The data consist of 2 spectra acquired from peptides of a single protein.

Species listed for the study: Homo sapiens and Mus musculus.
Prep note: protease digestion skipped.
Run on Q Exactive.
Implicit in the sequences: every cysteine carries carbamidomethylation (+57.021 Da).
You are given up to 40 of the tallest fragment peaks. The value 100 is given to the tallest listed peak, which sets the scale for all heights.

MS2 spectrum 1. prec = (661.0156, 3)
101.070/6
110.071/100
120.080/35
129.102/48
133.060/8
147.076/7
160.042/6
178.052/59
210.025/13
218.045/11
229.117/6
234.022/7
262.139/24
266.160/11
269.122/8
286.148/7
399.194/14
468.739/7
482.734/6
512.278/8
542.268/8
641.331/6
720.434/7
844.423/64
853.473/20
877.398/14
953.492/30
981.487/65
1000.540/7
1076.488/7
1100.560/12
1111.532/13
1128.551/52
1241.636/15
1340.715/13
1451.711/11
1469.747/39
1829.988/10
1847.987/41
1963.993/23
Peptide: ERPVFTNHFLVELHKD [firm]
Identified fragments:
| m/z | ion |
|---|---|
| 262.139 | y2 |
| 399.194 | y3 |
| 512.278 | y4 |
| 641.331 | y5 |
| 853.473 | y7 |
| 1000.540 | y8 |
| 286.148 | b2 |
| 844.423 | b7 |
| 981.487 | b8 |
| 1128.551 | b9 |
| 1241.636 | b10 |
| 1340.715 | b11 |
| 1469.747 | b12 |
| 1847.987 | b15 |
| 269.122 | b2-NH3 |
| 482.734 | b8-NH3^2 |
| 1111.532 | b9-NH3 |
| 1829.988 | b15-H2O |
| 953.492 | a8 |
| 1100.560 | a9 |
| 229.117 | internal-VE |
| 266.160 | internal-HK |
| 110.071 | Imm-H |
| 120.080 | Imm-F |

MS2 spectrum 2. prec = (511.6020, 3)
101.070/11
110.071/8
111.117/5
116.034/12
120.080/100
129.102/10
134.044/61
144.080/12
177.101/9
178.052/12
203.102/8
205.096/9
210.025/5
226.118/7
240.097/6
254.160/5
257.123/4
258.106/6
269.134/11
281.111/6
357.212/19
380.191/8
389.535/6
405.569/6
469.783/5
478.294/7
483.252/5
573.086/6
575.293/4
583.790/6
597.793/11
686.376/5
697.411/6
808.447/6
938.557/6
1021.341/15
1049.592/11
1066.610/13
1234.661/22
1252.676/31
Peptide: PRIKMALQQEGFD [firm]
Identified fragments:
| m/z | ion |
|---|---|
| 134.044 | y1 |
| 281.111 | y2 |
| 254.160 | b2 |
| 697.411 | b6 |
| 938.557 | b8 |
| 469.783 | b8^2 |
| 1066.610 | b9 |
| 1252.676 | b11 |
| 116.034 | y1-H2O |
| 1049.592 | b9-NH3 |
| 1234.661 | b11-H2O |
| 177.101 | internal-GF-CO |
| 205.096 | internal-GF |
| 240.097 | internal-QE-H2O |
| 257.123 | internal-QQ |
| 258.106 | internal-QE |
| 101.070 | Imm-Q |
| 120.080 | Imm-F |

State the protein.
Neuroendocrine convertase 2 (Pcsk2, P21661, Mus musculus).

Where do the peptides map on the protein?
ERPVFTNHFLVELHKD (25-40), PRIKMALQQEGFD (92-104).

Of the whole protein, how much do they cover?
29 of the 637 residues, or 5%.